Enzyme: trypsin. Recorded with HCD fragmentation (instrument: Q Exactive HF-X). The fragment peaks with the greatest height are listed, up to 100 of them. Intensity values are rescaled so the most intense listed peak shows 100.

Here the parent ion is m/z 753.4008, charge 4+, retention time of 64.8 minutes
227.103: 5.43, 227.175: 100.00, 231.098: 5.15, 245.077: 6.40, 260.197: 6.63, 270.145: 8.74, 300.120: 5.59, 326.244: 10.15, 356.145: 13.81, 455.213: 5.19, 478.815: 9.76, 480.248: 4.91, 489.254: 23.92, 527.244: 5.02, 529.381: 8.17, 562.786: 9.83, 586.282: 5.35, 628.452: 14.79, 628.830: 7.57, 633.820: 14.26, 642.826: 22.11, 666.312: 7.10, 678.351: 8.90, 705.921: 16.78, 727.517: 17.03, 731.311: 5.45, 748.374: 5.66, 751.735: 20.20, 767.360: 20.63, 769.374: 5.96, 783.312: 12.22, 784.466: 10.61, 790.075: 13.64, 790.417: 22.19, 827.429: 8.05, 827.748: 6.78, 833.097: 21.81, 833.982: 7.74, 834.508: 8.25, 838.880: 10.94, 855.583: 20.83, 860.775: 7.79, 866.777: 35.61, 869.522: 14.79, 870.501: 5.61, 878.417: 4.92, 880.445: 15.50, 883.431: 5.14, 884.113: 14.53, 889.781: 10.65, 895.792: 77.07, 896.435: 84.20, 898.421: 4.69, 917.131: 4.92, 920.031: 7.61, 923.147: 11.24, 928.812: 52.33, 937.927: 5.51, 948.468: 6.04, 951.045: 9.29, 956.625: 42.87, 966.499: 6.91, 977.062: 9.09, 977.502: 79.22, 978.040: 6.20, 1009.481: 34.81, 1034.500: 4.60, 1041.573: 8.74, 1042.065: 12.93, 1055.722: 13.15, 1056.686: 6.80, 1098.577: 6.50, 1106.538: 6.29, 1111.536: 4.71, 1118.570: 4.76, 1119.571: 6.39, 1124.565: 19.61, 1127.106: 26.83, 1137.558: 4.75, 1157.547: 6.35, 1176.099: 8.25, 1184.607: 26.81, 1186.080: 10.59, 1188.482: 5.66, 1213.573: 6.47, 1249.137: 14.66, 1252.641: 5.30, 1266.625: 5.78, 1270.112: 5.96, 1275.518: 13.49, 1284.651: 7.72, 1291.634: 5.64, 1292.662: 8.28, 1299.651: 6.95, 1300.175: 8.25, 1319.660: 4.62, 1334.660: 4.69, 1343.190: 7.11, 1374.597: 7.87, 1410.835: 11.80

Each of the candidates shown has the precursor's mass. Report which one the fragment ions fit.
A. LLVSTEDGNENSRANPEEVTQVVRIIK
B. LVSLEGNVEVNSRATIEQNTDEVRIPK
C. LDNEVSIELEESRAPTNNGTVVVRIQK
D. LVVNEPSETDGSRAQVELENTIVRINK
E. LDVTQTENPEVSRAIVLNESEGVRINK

A, i.e. LLVSTEDGNENSRANPEEVTQVVRIIK. Matched b and y ions: 28 for A, 4 for B, 3 for C, 1 for D and 3 for E.

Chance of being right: 99%
What each peak is: 260.197 is y(2); 529.381 is y(4); 628.452 is y(5); 727.517 is y(6); 855.583 is y(7); 956.625 is y(8); 478.815 is y(8)(2+); 1410.835 is y(12); 705.921 is y(12)(2+); 920.031 is y(16)(2+); 977.062 is y(17)(2+); 1041.573 is y(18)(2+); 1098.577 is y(19)(2+); 1127.106 is y(20)(2+); 751.735 is y(20)(3+); 1184.607 is y(21)(2+); 790.075 is y(21)(3+); 1249.137 is y(22)(2+); 833.097 is y(22)(3+); 1299.651 is y(23)(2+); 866.777 is y(23)(3+); 1343.190 is y(24)(2+); 895.792 is y(24)(3+); 928.812 is y(25)(3+); 966.499 is y(26)(3+); 227.175 is b(2); 326.244 is b(3); 1319.660 is b(24)(2+); 1118.570 is y(20)-NH3(2+); 1176.099 is y(21)-NH3(2+); 1334.660 is y(24)-NH3(2+); 227.103 is int. PE; 231.098 is int. TE; 245.077 is int. ED; 356.145 is int. PEE; 455.213 is int. PEEV